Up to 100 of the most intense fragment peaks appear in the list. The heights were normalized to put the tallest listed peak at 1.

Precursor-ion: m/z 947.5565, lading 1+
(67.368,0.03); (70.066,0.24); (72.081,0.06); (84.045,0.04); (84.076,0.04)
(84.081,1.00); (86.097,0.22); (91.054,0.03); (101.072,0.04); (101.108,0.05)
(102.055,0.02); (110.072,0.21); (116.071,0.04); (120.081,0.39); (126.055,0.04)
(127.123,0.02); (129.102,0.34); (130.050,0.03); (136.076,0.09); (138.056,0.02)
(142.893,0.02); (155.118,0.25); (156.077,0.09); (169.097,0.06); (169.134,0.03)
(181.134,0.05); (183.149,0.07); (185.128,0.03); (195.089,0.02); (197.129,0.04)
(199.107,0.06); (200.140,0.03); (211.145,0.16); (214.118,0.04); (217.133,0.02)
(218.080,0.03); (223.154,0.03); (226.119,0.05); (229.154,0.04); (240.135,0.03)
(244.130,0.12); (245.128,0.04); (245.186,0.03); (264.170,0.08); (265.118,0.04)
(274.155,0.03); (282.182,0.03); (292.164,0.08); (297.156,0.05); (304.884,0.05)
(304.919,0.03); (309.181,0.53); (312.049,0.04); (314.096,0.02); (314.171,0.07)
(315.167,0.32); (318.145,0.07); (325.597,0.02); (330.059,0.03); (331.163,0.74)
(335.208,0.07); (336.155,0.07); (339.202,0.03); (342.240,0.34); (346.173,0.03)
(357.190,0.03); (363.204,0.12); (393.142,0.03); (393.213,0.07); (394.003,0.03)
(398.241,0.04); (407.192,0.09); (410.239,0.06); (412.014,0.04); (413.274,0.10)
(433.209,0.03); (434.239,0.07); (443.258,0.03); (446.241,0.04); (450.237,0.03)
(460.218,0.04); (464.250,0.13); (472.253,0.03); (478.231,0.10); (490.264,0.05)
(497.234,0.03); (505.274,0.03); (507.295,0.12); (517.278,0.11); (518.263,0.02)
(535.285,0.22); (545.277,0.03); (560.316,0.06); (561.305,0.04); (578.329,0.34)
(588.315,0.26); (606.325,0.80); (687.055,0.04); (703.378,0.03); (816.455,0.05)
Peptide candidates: {"KYTAAAPLL": 0.99}
PTMs: none | Formula: C45H74N10O12 | Theoretical neutral mass: 946.5488 Da | Intensity explained: 50% | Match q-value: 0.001 | Protein: Uncharacterized protein (HERILL_LOCUS5708, A0A7R8UKU6)
Explained peaks: imm. K-NH3 (84.081), b6+ (606.325), y3+ (342.240), a6+ (578.329), internal TAAA (315.167), b6-H2O+ (588.315), imm. P (70.066), imm. L/I (86.097), b5+ (535.285), b4+ (464.250), a5+ (507.295), internal TAA (244.130), b5-H2O+ (517.278), y4+ (413.274), internal YTAA (407.192), imm. Y (136.076), b2+ (292.164), a2+ (264.170), internal YTA (336.155), internal YTA-H2O (318.145), b3+ (393.213), a1+ (101.108), internal TAA-H2O (226.119), b8+ (816.455), b4-H2O+ (446.241), internal AAA (214.118), internal AAP (240.135), internal APL (282.182), b7+ (703.378), y2+ (245.186), b5-NH3+ (518.263)

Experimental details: Biological source: Hermetia illucens. Whole larvae collected 24 h after injection were ground in liquid nitrogen and lysed in 8 M urea with protease inhibitor, sonicated and centrifuged; peptides were collected by ultrafiltration and analysed by EASY-nLC 1200 nanoLC-MS/MS on a Q Exactive HF-X. Conditions of this sample: material: whole larvae; time: fifth-instar larvae, 24 h after challenge; treatment: untreated control; extract: 8 M urea lysate, ultrafiltration filtrate (peptides). No protease step here; the peptides were measured undigested. Acquired on Q Exactive HF-X with HCD.